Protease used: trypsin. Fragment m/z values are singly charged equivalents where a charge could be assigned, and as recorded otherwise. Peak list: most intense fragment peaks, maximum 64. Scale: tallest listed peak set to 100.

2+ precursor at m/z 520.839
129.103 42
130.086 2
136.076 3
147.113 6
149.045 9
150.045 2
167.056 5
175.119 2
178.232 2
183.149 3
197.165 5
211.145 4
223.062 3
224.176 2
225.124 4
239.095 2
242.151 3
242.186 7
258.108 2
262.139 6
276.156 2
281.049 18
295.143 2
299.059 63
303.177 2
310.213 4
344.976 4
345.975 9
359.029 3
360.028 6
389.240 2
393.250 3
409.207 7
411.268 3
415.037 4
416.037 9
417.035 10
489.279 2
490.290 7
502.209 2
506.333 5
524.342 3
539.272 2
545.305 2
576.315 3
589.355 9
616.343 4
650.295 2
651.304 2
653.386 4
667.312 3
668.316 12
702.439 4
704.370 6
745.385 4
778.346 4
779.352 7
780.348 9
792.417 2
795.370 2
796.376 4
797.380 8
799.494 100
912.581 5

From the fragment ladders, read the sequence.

Precursor m/z = 520.839, charge = 2+, neutral mass = 1039.663 Da.

With water plus a proton (19.018) as the starting point, the y ladder from the C-terminus reads:
y1 147.113: +128.095 = K
y2 276.156: +129.043 = E
y3 389.240: +113.084 = L/I
y4 490.290: +101.050 = T
y5 589.355: +99.065 = V
y6 702.439: +113.084 = L/I
y7 799.494: +97.055 = P
y8 912.581: +113.087 = L/I
Remaining mass between the last y ion and MH+: 128.09 = K

The sequence assigned to this spectrum is KIPLVTIEK, and its computed mass is 1039.664 Da. The masses do not tell L from I, so that choice is not read from the ladders.

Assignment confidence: secure
Annotation: y1+ 147.113 | y2+ 276.156 | y3+ 389.240 | y4+ 490.290 | y5+ 589.355 | y6+ 702.439 | y7+ 799.494 | y8+ 912.581 | b2+ 242.186 | y1-H2O+ 129.103 | y1-NH3+ 130.086 | b2-H2O+ 224.176 | internal PLV 310.213 | internal PLVTI 524.342 | internal PLVTIE 653.386